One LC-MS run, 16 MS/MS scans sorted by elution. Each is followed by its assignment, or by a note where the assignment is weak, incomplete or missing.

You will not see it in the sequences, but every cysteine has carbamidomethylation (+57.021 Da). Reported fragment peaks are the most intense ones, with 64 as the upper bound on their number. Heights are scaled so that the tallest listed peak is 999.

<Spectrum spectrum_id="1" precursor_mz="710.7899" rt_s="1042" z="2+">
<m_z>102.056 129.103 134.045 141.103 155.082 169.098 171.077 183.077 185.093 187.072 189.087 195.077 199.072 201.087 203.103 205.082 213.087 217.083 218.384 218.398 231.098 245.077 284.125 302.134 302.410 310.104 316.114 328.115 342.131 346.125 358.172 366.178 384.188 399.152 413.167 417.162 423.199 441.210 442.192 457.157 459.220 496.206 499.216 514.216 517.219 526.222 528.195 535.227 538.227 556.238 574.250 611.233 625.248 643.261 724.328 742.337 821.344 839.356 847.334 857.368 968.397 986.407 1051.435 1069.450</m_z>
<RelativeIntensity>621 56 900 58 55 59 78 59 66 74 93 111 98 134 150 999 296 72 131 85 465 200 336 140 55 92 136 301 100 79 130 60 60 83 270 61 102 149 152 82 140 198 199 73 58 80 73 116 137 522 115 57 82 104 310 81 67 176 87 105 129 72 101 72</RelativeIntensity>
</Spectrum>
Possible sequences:
- ESK[+114.0429]DPADETEAD	near certain, 99%
Explained intensity: 80%
Bonds covered: 8 of 11
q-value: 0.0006
Organism: Homo sapiens
Ions assigned: 102.056 a1, 134.045 y1, 141.103 internal PA-CO, 169.098 internal PA, 183.077 internal EA-H2O, 185.093 internal DP-CO, 187.072 y2-H2O, 189.087 a2, 199.072 b2-H2O, 201.087 internal EA, 203.103 internal ET-CO, 205.082 y2, 213.087 internal DP, 217.083 b2, 231.098 internal ET, 245.077 internal DE, 284.125 internal DPA, 302.134 internal TEA, 316.114 y3-H2O, 328.115 internal DET-H2O, 346.125 internal DET, 358.172 internal K[+114.0429]D, 399.152 internal DPAD, 413.167 internal PADE, 417.162 y4-H2O, 441.210 b3-H2O, 442.192 b3-NH3, 459.220 b3, 514.216 internal PADET, 535.227 b9-H2O(2+), 556.238 b4-H2O, 574.250 b4, 643.261 internal PADETE, 724.328 b6-H2O, 742.337 b6, 839.356 b7-H2O, 847.334 y8, 857.368 b7, 968.397 b8-H2O, 986.407 b8, 1069.450 b9-H2O

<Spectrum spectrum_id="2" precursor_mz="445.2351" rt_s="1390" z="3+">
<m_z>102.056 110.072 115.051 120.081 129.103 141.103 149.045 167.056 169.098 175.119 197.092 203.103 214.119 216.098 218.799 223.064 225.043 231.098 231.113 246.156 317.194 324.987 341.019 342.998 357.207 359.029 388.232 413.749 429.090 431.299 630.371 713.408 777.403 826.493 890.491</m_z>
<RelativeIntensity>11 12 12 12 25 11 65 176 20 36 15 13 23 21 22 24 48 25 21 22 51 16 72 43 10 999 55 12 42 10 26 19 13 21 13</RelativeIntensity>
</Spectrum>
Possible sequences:
- VNTELM[+15.9949]K[+114.0429]AAAR	very likely, 90%
Explained intensity: 15%
Bonds covered: 8 of 10
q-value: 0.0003
Organism: Homo sapiens
Ions assigned: 102.056 imm E, 175.119 y1, 197.092 b2-NH3, 214.119 b2, 246.156 y2, 317.194 y3, 388.232 y4, 630.371 y5, 713.408 y6-CH4SO, 777.403 y6, 826.493 y7-CH4SO, 890.491 y7

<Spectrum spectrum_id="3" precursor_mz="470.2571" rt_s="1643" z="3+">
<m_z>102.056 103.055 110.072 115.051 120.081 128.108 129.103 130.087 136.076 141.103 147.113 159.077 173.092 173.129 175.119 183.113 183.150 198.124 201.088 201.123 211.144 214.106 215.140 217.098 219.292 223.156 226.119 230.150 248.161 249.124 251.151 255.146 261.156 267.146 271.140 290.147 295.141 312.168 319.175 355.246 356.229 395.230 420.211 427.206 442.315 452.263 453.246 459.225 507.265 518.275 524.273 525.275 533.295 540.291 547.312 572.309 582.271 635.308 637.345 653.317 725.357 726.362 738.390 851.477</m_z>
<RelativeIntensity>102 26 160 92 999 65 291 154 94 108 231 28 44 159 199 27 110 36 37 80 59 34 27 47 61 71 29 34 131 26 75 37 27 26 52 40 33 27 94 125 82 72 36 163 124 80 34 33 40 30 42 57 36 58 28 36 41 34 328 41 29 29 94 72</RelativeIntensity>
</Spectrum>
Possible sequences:
- VTDK[+114.0429]LTPIHDR	near certain, 99%
Explained intensity: 28%
Bonds covered: 9 of 10
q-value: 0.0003
Organism: Homo sapiens
Ions assigned: 110.072 imm H, 173.129 a2, 175.119 y1, 183.113 b2-H2O, 201.123 b2, 214.106 y3(2+), 290.147 y2, 319.175 y5(2+), 427.206 y3, 459.225 internal TDK[+114.0429], 540.291 y4, 547.312 y8(2+), 572.309 internal TDK[+114.0429]L, 637.345 y5, 738.390 y6, 851.477 y7

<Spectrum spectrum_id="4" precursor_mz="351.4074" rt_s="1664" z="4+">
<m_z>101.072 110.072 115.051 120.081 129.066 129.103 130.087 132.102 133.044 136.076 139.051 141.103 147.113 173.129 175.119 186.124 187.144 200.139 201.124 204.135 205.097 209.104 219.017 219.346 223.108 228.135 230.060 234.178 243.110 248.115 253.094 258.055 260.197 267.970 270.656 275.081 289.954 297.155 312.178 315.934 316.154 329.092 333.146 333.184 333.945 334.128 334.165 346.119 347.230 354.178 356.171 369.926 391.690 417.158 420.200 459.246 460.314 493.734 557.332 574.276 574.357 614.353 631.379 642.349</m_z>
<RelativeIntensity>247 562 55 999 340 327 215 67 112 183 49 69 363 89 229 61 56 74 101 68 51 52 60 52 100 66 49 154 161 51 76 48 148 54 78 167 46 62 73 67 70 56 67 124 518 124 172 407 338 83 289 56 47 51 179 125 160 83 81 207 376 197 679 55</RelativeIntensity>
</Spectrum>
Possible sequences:
- CNAAFGAHDFHR	near certain, 99%
Explained intensity: 35%
Bonds covered: 10 of 11
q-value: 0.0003
Organism: Homo sapiens
Ions assigned: 110.072 imm H, 120.081 imm F, 133.044 a1, 175.119 y1, 258.055 b2-NH3, 275.081 b2, 312.178 y2, 329.092 b3-NH3, 346.119 b3, 356.171 y5(2+), 391.690 y6(2+), 417.158 b4, 420.200 y7(2+), 459.246 y3, 493.734 y8(2+), 574.276 y4

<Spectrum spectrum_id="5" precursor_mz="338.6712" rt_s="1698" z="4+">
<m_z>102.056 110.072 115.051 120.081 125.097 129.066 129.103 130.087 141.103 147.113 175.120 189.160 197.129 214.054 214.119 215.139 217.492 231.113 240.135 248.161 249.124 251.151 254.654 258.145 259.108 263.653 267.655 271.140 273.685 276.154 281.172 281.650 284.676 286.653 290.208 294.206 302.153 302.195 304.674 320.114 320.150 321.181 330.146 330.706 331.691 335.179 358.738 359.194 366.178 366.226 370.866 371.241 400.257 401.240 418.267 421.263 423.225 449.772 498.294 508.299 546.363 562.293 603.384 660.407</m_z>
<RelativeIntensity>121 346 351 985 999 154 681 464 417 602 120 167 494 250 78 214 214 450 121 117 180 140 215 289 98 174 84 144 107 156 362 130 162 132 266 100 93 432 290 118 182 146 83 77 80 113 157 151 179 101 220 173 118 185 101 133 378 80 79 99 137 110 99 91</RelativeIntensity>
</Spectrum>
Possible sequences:
- LHDM[+15.9949]LGPHM[+15.9949]LR	very likely, 90%
Explained intensity: 11%
Bonds covered: 5 of 10
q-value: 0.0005
Organism: Homo sapiens
Ions assigned: 110.072 imm H, 175.120 y1, 251.151 b2, 254.654 y4-CH4SO(2+), 286.653 y4(2+), 335.179 y5(2+), 366.178 b3, 371.241 y3-CH4SO, 508.299 y4-CH4SO

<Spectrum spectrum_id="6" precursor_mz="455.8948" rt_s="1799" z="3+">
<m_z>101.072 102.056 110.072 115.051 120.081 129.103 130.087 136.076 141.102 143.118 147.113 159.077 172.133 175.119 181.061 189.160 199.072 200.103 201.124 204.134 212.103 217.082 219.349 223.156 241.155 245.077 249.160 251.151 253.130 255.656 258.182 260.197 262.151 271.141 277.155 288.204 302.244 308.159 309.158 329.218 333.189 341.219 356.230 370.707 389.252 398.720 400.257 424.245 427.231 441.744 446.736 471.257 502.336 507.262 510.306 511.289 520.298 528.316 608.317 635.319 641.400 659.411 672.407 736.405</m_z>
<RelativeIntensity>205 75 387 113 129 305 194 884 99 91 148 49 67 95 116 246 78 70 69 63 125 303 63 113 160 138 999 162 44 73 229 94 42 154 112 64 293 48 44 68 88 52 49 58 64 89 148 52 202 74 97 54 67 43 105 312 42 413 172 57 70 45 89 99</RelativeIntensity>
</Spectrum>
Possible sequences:
- DEQSAVSM[+15.9949]LK[+114.0429]K	very likely, 90%
Explained intensity: 18%
Bonds covered: 5 of 10
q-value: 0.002
Organism: Homo sapiens
Ions assigned: 101.072 imm Q, 102.056 imm E, 129.103 y1-H2O, 130.087 y1-NH3, 147.113 y1, 217.082 a2, 245.077 b2, 389.252 y2, 502.336 y3, 672.407 y5-CH4SO, 736.405 y5

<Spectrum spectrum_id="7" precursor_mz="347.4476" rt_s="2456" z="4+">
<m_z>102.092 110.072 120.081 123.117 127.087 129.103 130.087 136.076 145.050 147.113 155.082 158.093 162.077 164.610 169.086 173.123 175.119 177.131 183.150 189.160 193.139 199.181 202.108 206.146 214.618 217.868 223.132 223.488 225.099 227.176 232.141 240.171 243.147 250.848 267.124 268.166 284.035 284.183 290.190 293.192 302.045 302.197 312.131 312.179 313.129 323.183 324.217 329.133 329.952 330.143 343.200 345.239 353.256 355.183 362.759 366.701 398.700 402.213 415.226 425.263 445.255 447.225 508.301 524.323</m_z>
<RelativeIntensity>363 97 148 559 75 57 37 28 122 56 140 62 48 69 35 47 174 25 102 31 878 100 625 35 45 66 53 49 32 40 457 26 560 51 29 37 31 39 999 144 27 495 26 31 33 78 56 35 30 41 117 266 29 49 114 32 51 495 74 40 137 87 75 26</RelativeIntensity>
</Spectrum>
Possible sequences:
- ILGPIPSHM[+15.9949]IHR	very likely, 90%
Explained intensity: 11%
Bonds covered: 7 of 11
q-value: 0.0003
Organism: Homo sapiens
Ions assigned: 110.072 imm H, 158.093 y1-NH3, 175.119 y1, 199.181 a2, 227.176 b2, 312.179 y2, 323.183 y5-CH4SO(2+), 355.183 y5(2+), 366.701 y6-CH4SO(2+), 398.700 y6(2+), 415.226 y7-CH4SO(2+), 425.263 y3, 447.225 y7(2+), 508.301 y4-CH4SO

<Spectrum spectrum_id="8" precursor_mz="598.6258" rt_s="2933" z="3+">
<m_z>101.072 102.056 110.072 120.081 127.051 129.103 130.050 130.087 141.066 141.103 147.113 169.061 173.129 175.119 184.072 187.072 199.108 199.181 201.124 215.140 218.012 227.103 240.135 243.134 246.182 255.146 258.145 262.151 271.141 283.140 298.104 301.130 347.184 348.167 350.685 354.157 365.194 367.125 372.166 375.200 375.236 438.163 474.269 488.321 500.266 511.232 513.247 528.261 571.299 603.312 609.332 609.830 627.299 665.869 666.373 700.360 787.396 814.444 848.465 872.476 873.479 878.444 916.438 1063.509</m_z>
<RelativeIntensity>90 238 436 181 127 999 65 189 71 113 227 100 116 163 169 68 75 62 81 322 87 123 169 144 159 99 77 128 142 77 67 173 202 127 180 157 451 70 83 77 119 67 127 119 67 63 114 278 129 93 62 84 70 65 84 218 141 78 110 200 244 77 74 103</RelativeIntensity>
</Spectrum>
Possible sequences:
- EGESAK[+114.0429]SINEM[+15.9949]LLSR	very likely, 90%
Explained intensity: 13%
Bonds covered: 6 of 14
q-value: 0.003
Organism: Homo sapiens
Ions assigned: 102.056 a1, 169.061 b2-H2O, 175.119 y1, 187.072 b2, 262.151 y2, 298.104 b3-H2O, 375.236 y3, 488.321 y4, 814.444 y7-CH4SO, 878.444 y7, 916.438 b8

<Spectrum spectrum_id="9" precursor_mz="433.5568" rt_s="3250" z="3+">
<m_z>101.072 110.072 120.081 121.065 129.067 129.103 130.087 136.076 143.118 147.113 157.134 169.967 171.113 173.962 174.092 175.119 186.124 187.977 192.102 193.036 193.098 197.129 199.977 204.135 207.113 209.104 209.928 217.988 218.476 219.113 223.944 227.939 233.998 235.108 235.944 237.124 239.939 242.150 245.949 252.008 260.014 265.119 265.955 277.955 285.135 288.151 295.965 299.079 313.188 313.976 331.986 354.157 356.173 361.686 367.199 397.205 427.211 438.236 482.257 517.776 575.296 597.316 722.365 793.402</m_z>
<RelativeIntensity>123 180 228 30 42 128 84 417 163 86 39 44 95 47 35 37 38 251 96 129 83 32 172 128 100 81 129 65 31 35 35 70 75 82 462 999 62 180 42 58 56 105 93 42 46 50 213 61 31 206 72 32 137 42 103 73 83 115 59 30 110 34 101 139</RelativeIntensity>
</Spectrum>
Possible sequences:
- TYAGLAFHAYGK	near certain, 99%
Explained intensity: 61%
Bonds covered: 9 of 11
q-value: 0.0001
Organism: Homo sapiens
Ions assigned: 101.072 internal AG-CO, 110.072 imm H, 120.081 imm F, 129.067 internal AG, 129.103 y1-H2O, 130.087 y1-NH3, 136.076 imm Y, 143.118 internal GL-CO, 147.113 y1, 171.113 internal GL, 186.124 y2-H2O, 204.135 y2, 207.113 internal YA-CO, 209.104 internal HA, 219.113 internal AF, 235.108 internal YA, 237.124 a2, 242.150 internal AGL, 265.119 b2, 285.135 internal FH, 288.151 y5(2+), 313.188 internal AGLA, 356.173 internal AFH, 361.686 y6(2+), 367.199 y3, 397.205 y7(2+), 427.211 internal AFHA, 438.236 y4, 482.257 y9(2+), 517.776 y10(2+), 575.296 y5, 722.365 y6, 793.402 y7

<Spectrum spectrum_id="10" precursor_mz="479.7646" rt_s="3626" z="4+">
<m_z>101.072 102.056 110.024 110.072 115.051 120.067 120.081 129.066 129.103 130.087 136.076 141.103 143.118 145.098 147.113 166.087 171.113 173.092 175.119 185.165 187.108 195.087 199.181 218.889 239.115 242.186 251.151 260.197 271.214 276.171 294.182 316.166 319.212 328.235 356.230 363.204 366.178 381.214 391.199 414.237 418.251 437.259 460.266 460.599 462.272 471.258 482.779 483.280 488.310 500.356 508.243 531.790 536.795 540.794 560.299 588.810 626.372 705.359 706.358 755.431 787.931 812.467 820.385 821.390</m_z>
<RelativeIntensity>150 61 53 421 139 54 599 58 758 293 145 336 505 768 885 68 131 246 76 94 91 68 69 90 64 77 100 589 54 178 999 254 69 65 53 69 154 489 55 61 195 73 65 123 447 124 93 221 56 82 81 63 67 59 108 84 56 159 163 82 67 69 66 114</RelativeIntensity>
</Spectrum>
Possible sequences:
- TAGLVM[+15.9949]THLILK[+114.0429]DM[+15.9949]VK	toss-up, 60%
Ions assigned: 110.072 imm H, 129.103 y1-H2O, 130.087 y1-NH3, 145.098 a2, 147.113 y1, 173.092 b2, 471.258 internal LK[+114.0429]D, 508.243 y4

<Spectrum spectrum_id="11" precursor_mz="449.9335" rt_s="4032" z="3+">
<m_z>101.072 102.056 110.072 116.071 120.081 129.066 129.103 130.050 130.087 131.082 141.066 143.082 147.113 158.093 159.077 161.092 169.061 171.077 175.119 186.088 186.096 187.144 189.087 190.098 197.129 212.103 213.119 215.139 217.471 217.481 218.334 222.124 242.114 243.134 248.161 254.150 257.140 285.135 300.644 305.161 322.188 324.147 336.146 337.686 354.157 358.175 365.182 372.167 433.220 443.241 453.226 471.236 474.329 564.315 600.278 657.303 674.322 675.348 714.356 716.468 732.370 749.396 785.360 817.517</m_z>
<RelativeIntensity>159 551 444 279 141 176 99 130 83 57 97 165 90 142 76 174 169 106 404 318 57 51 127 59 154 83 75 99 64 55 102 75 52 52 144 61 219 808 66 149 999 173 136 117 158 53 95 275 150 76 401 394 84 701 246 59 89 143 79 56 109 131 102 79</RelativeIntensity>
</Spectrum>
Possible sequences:
- STASALTK[+114.0429]LLTK	very likely, 90%
Explained intensity: 12%
Bonds covered: 6 of 11
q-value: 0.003
Organism: Homo sapiens
Ions assigned: 116.071 y2-NH3(2+), 129.103 y1-H2O, 130.087 y1-NH3, 147.113 y1, 161.092 a2, 171.077 b2-H2O, 189.087 b2, 242.114 b3-H2O, 248.161 y2, 474.329 y4, 716.468 y5, 817.517 y6
Probable second peptide in the scan: HFSVEGQLEFR/3 at m/z 450.23, with 175.119 y1, 285.135 b2, 322.188 y2, 372.167 b3, 471.236 b4, 564.315 y4, 600.278 b5, 657.303 b6, 749.396 y6, 785.360 b7

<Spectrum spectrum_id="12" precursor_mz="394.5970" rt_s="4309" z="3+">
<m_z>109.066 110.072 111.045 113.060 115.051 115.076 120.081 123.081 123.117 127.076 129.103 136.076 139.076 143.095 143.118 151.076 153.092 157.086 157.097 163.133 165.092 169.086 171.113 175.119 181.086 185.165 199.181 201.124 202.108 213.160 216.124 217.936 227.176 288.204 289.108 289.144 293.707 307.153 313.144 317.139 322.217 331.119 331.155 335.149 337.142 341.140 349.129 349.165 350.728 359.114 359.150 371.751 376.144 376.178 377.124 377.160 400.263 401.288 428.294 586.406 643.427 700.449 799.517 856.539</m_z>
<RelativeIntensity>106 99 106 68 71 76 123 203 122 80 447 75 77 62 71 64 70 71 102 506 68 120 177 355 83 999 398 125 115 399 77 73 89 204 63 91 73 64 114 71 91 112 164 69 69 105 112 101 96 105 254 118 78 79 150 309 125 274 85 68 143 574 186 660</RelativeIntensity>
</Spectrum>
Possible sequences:
- VLIGVGK[+114.0429]LLR	near certain, 99%
Explained intensity: 39%
Bonds covered: 8 of 9
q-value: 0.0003
Organism: Homo sapiens
Ions assigned: 175.119 y1, 185.165 a2, 213.160 b2, 288.204 y2, 322.217 y4(2+), 350.728 y5(2+), 400.263 y6(2+), 401.288 y3, 643.427 y4, 700.449 y5, 799.517 y6, 856.539 y7

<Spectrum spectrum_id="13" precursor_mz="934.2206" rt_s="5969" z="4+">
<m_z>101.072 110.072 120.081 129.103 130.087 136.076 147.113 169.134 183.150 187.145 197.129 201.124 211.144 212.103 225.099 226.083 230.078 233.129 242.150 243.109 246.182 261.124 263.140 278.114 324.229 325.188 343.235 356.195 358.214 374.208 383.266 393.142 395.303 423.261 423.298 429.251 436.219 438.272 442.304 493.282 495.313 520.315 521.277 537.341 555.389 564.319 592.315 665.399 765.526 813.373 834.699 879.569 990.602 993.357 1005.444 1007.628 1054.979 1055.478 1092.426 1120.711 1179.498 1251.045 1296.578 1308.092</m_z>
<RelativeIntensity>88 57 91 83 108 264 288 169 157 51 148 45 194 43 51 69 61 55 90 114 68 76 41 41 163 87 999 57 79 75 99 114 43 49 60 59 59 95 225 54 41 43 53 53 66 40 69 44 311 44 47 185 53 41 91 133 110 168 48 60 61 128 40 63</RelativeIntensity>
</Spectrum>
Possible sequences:
- YPLFASGSDDGSVIVCHGM[+15.9949]VYNDLLQNPLLVPVK	near certain, 99%
Explained intensity: 88%
Bonds covered: 17 of 33
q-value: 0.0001
Organism: Homo sapiens
Ions assigned: 101.072 imm Q, 110.072 imm H, 120.081 imm F, 129.103 y1-H2O, 130.087 y1-NH3, 136.076 imm Y, 147.113 y1, 169.134 internal VP-CO, 183.150 internal PL-CO, 197.129 internal VP, 211.144 internal PL, 212.103 internal NP, 230.078 internal ND, 233.129 a2, 242.150 internal LQ, 243.109 internal QN, 246.182 y2, 261.124 b2, 263.140 internal VY, 278.114 internal YN, 324.229 internal PLL, 325.188 internal NPL, 343.235 y3, 356.195 b3-H2O, 358.214 internal PLF, 374.208 b3, 383.266 y7(2+), 393.142 internal YND, 423.298 internal PLLV, 429.251 internal PLFA, 438.272 internal NPLL, 442.304 y4, 493.282 a4, 521.277 b4, 555.389 y5, 564.319 a5, 592.315 b5, 765.526 y7, 879.569 y8, 990.602 y9-NH3, 1005.444 b19(2+), 1007.628 y9, 1054.979 b20(2+), 1055.478 b20(2+) isotope, 1120.711 y10, 1179.498 b12-H2O, 1251.045 b23(2+), 1296.578 b13

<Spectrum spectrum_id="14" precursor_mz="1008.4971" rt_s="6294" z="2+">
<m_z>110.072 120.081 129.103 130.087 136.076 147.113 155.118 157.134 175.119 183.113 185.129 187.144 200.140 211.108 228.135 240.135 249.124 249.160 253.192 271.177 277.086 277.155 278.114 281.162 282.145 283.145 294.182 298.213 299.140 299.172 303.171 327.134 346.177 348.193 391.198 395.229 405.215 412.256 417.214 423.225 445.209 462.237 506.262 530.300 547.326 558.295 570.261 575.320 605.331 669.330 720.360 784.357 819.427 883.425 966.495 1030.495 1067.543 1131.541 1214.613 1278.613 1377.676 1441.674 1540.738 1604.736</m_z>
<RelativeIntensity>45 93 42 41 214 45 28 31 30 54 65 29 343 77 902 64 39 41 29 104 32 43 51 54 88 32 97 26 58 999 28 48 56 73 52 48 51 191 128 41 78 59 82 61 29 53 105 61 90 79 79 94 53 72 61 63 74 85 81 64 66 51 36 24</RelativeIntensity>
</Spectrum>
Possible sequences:
- NLALYYFTFVDVM[+15.9949]EFK	near certain, 99%
Explained intensity: 86%
Bonds covered: 14 of 15
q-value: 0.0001
Organism: Homo sapiens
Ions assigned: 120.081 imm F, 129.103 y1-H2O, 130.087 y1-NH3, 136.076 imm Y, 147.113 y1, 157.134 internal LA-CO, 185.129 internal LA, 200.140 a2, 211.108 b2-NH3, 228.135 b2, 249.124 internal FT, 271.177 a3, 277.086 internal M[+15.9949]E, 277.155 y2-NH3, 281.162 b3-H2O, 282.145 b3-NH3, 294.182 y2, 298.213 internal LAL, 299.140 internal YY-CO, 299.172 b3, 327.134 internal YY, 348.193 internal ALY, 395.229 b4-NH3, 405.215 y3-H2O, 412.256 b4, 423.225 y3, 506.262 y4-CH4SO, 547.326 a5, 558.295 b5-NH3, 570.261 y4, 575.320 b5, 605.331 y5-CH4SO, 669.330 y5, 720.360 y6-CH4SO, 784.357 y6, 819.427 y7-CH4SO, 883.425 y7, 966.495 y8-CH4SO, 1030.495 y8, 1067.543 y9-CH4SO, 1131.541 y9, 1214.613 y10-CH4SO, 1278.613 y10, 1377.676 y11-CH4SO, 1441.674 y11, 1540.738 y12-CH4SO, 1604.736 y12

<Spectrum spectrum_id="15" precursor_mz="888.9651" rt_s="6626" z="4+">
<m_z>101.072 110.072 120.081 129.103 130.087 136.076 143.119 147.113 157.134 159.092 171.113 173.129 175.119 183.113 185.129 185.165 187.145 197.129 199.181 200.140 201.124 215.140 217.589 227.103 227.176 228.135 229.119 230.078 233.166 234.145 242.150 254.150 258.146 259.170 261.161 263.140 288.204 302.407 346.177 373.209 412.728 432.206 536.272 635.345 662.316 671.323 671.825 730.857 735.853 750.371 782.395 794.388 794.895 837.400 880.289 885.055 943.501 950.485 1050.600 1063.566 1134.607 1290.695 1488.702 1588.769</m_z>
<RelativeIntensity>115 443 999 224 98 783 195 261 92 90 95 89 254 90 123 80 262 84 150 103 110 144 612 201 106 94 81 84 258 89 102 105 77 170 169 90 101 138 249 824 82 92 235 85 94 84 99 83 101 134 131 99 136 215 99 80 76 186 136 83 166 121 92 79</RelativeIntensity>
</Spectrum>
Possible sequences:
- IFLENLEHEDTFVYLSAIQGVALLSDVYPEK	very likely, 90%
Explained intensity: 70%
Bonds covered: 14 of 30
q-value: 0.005
Organism: Homo sapiens
Ions assigned: 101.072 imm Q, 110.072 imm H, 120.081 imm F, 129.103 y1-H2O, 130.087 y1-NH3, 136.076 imm Y, 143.119 internal VA-CO, 147.113 y1, 157.134 internal AI-CO, 171.113 internal VA, 173.129 internal LS-CO, 183.113 internal LS-H2O, 185.129 internal AI, 199.181 internal LL-CO, 200.140 internal NL-CO, 201.124 internal LS, 227.103 internal PE, 227.176 internal LL, 228.135 internal NL, 233.166 a2, 242.150 internal IQ, 258.146 y2-H2O, 261.161 b2, 263.140 internal VY, 373.209 y3, 536.272 y4, 635.345 y5, 662.316 b11-H2O(2+), 671.323 b11(2+), 671.825 b11(2+) isotope, 735.853 b12-H2O(2+), 750.371 y6, 794.388 b13(2+), 794.895 b13(2+) isotope, 837.400 y7, 950.485 y8, 1063.566 y9, 1134.607 y10, 1290.695 y12, 1488.702 b12

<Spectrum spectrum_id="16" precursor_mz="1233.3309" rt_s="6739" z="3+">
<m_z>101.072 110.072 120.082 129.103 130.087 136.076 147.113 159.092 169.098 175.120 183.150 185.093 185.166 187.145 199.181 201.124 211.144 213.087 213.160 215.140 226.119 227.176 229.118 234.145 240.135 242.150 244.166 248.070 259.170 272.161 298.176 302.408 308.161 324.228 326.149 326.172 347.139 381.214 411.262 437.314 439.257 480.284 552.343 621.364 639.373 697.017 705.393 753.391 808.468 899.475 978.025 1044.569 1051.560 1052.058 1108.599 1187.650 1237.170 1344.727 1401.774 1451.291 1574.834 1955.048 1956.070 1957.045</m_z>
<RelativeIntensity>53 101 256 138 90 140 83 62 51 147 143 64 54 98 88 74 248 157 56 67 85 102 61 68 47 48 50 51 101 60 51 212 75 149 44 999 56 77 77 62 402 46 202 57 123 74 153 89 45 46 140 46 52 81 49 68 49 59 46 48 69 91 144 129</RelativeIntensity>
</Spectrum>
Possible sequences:
- DPLILSCVLTNVSALFPFVTYRPEFLPQVFSK	very likely, 90%
Explained intensity: 73%
Bonds covered: 12 of 31
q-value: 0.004
Organism: Homo sapiens
Ions assigned: 101.072 imm Q, 120.082 imm F, 129.103 y1-H2O, 130.087 y1-NH3, 136.076 imm Y, 147.113 y1, 183.150 internal PL-CO, 185.093 a2, 185.166 internal VL-CO, 187.145 internal LT-CO, 199.181 internal LI-CO, 201.124 internal LS, 211.144 internal PL, 213.087 b2, 213.160 internal VL, 215.140 internal LT, 226.119 internal PQ, 227.176 internal LI, 234.145 y2, 248.070 internal SC, 272.161 internal SAL, 298.176 a3, 308.161 b3-H2O, 324.228 internal PLI, 326.172 b3, 347.139 internal SCV, 381.214 y3, 411.262 a4, 437.314 internal PLIL, 439.257 b4, 480.284 y4, 552.343 b5, 621.364 b6-H2O, 639.373 b6, 705.393 y6, 978.025 y16(2+), 1051.560 y17(2+), 1052.058 y17(2+) isotope, 1955.048 y16

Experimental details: Biological source: Homo sapiens. Sample details: strain: U2OS; material: cells; treatment: MG132 (proteasome inhibitor); dose: 10 µM; time: 4 h; medium: DMEM with 10% fetal bovine serum; extract: diGly (K-ε-GG) antibody enrichment; fraction: pool P2. Protein cleavage by trypsin. Instrument = Q Exactive; fragmentation = HCD.